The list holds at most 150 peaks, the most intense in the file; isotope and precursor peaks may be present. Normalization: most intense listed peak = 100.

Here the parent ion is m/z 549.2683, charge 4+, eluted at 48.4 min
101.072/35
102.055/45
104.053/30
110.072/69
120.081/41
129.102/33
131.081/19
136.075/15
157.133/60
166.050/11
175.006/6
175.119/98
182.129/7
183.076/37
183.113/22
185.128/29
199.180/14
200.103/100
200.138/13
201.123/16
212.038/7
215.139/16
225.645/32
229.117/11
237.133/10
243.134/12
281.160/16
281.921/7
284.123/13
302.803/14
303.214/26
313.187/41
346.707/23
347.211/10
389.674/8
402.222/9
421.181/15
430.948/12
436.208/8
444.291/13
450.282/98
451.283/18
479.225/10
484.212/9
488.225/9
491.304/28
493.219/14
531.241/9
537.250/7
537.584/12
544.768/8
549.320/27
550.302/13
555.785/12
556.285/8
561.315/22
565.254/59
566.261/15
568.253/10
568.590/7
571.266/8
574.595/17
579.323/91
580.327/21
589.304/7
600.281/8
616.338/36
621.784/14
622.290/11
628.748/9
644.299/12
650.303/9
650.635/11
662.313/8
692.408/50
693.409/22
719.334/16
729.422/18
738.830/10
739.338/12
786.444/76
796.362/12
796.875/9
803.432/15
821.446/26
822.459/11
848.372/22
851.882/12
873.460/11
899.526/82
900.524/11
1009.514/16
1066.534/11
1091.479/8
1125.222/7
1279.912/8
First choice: LAQVEPGEHVTGMELEFKR plus an aluminium ion in place of three protons (+23.958 Da), site not determined
ID confidence: highly likely, 90%
Alternatives: none in contention
Precursor neutral mass: 2193.044 Da
Assignments:
imm Q	101.072
imm E	102.055
imm M	104.053
imm H	110.072
imm F	120.081
a2	157.133
y1	175.119
internal VT-H2O	183.113
b2	185.128
internal AQ	200.103
internal VT	201.123
internal EL-CO	215.139
y3²⁺	225.645
internal HV	237.133
internal EL	243.134
y4-H2O²⁺	281.160
internal PGE	284.123
y2	303.214
b3	313.187
y5²⁺	346.707
y5²⁺ isotope	347.211
y6-H2O²⁺	402.222
internal PGEH	421.181
y3	450.282
y3 isotope	451.283
b9-H2O²⁺	484.212
b9²⁺	493.219
parent-H2O⁴⁺	544.768
y9²⁺	555.785
y9²⁺ isotope	556.285
y4-H2O	561.315
b5	565.254
b5 isotope	566.261
y4	579.323
y4 isotope	580.327
b12²⁺	621.784
b12²⁺ isotope	622.290
b6-H2O	644.299
b6	662.313
y5	692.408
y5 isotope	693.409
b7	719.334
y6-H2O	803.432
y6	821.446
b8	848.372
y8	1009.514

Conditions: The study's record names Mus musculus and Rattus norvegicus. The protein sample was treated with trypsin for digestion.